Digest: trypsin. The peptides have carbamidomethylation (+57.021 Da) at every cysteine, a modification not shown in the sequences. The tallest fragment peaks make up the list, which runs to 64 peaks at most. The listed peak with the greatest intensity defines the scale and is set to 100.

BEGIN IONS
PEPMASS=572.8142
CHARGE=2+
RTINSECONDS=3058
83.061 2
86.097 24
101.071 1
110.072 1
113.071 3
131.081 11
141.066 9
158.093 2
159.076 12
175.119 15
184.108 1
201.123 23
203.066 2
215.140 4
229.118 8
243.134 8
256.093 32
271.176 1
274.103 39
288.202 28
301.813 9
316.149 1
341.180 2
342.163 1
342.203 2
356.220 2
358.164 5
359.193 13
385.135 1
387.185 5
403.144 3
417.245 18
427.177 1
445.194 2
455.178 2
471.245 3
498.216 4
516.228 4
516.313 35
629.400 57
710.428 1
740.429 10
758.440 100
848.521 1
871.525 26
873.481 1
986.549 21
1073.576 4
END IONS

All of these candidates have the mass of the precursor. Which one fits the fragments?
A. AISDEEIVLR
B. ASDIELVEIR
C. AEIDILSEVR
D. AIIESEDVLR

B, namely ASDIELVEIR. Matched b and y ions by option: 8 for A, 13 for B, 2 for C and 3 for D.

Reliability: 0.99
Peak assignments: y6 = 758.44; y5 = 629.40; b3 = 274.10; y4 = 516.31; b3-H2O = 256.09; y2 = 288.20; y7 = 871.53; imm L/I = 86.10; internal DI-CO = 201.12; y8 = 986.55; y3 = 417.25; y1 = 175.12; a4 = 359.19; b2 = 159.08; a2 = 131.08; y6-H2O = 740.43; b2-H2O = 141.07; internal IE = 243.13; internal DI = 229.12; b4 = 387.19; y9 = 1073.58; internal IE-CO = 215.14; b5 = 516.23; b5-H2O = 498.22; internal DIEL = 471.25; internal SDIE = 445.19; y1-NH3 = 158.09; internal SD = 203.07; internal IEL = 356.22; internal ELV = 342.20; y2-NH3 = 271.18; internal SDI = 316.15